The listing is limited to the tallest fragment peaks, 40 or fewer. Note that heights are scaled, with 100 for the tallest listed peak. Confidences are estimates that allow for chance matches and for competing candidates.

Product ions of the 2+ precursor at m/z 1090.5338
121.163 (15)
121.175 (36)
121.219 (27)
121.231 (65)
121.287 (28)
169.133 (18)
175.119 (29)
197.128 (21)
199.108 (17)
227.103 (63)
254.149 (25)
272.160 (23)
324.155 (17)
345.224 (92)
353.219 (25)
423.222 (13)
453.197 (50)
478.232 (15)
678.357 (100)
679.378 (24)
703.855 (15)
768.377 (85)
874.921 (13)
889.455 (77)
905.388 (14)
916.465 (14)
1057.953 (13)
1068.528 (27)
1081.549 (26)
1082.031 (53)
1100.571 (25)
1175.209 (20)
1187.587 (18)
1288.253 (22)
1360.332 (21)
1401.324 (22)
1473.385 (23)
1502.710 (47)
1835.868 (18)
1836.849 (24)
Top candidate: IAFTPDEEIGRGTDAFDVAR (90%)
Monoisotopic mass: 2179.0546 Da | Precursor mass error: -0.7 ppm | Bond coverage: 5 of 19 | Protein match: Peptidase T (pepT, B2UNN9) | Protein positions: 170-189 | Measured neutral mass: 2179.053 Da | Order taken from the database: I1-D6, E8-D14, A15-D17, V18-A19
Fragment assignments: 175.119 = y1+, 345.224 = y3+, 678.357 = y6+, 703.855 = y13++, 768.377 = y14++, 1502.710 = b14+

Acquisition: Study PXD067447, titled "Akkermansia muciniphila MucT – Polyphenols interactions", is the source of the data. The analysed material came from Akkermansia muciniphila ATCC BAA-835. The sample: strain: MucT (ATCC BAA-835); material: cells; medium: basal medium; treatment: vehicle control; time: 21 h. Proteolysis was carried out with trypsin. Note that the data were acquired on Orbitrap Exploris 480 with HCD fragmentation.